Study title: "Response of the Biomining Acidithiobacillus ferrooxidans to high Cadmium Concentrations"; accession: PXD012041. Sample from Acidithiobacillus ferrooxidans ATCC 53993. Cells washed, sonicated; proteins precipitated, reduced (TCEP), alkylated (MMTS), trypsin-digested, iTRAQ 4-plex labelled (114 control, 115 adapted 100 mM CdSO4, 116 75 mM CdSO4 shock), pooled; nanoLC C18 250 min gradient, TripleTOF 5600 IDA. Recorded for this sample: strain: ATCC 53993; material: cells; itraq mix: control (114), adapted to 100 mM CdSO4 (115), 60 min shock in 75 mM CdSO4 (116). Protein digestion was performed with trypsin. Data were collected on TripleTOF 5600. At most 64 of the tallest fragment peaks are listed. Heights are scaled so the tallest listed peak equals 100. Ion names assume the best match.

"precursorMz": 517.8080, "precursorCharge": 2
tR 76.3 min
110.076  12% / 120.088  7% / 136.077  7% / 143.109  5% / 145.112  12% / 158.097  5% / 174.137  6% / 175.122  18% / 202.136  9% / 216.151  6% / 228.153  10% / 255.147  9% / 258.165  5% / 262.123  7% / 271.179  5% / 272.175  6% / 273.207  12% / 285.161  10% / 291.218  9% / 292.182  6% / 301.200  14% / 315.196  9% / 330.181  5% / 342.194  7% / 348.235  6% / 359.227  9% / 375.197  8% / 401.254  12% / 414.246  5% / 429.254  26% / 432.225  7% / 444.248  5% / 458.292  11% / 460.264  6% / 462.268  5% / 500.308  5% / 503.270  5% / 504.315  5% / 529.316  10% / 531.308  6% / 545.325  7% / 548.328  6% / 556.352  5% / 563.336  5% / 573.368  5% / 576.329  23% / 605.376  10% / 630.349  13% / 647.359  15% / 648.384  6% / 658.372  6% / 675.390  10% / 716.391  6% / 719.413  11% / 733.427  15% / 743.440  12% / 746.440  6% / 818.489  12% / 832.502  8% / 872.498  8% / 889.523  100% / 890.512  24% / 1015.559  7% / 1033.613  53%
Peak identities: 175.122 [y(1)], 272.175 [y(2)], 529.316 [y(5)], 630.349 [y(6)], 743.440 [y(7)], 292.182 [b(1)], 563.336 [b(4)], 158.097 [y(1)-NH3], 255.147 [y(2)-NH3], 545.325 [b(4)-H2O], 145.112 [tag ion]
Top hit: [iTRAQ4plex]-FLTGISPR
How sure: 90%
Molecular formula: C45[13C]3H79N12[15N]O12 | Calculated mass: 1033.6042 Da | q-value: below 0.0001 | Organism: Acidithiobacillus ferrooxidans | Measured neutral mass: 1033.601 Da